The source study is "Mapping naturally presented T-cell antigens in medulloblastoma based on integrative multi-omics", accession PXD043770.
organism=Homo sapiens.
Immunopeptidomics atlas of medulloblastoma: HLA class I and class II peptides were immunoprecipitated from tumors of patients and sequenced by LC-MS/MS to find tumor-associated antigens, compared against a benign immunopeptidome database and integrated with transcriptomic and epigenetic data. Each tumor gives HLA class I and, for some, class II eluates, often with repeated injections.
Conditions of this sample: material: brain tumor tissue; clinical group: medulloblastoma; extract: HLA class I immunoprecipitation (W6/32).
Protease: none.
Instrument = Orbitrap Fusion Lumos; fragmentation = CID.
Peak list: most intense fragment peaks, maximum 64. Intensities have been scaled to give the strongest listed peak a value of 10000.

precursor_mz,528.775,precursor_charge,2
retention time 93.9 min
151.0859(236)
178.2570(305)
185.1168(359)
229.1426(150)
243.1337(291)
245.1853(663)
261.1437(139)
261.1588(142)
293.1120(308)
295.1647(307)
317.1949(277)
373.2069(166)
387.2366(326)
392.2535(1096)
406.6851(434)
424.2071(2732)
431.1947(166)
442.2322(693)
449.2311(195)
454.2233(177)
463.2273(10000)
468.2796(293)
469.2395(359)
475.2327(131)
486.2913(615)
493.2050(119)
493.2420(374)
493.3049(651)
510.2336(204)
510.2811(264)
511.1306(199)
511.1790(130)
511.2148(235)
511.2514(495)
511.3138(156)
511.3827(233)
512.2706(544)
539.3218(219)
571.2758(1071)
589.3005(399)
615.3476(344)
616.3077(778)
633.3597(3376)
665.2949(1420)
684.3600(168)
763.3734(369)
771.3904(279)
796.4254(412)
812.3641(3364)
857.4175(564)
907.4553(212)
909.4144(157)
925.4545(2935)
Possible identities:
* VM(ox)PSSFFLL, 99%
Elemental formula: C51H77N9O13S
Bond coverage: 5 of 8
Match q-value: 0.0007
Organism: Homo sapiens
Order taken from the database: V1-S4
Peak annotations:
| m/z | ion |
|---|---|
| 245.1853 | y2 |
| 392.2535 | y3 |
| 431.1947 | b4 |
| 539.3218 | y4 |
| 665.2949 | b6 |
| 812.3641 | b7 |
| 925.4545 | b8 |
Likely also present: TAISLFYEL/2 at m/z 528.78, with y2 261.1437, b4 373.2069, y3 424.2071, b5 486.2913, y4 571.2758, b6 633.3597, y5 684.3600, y6 771.3904, b7 796.4254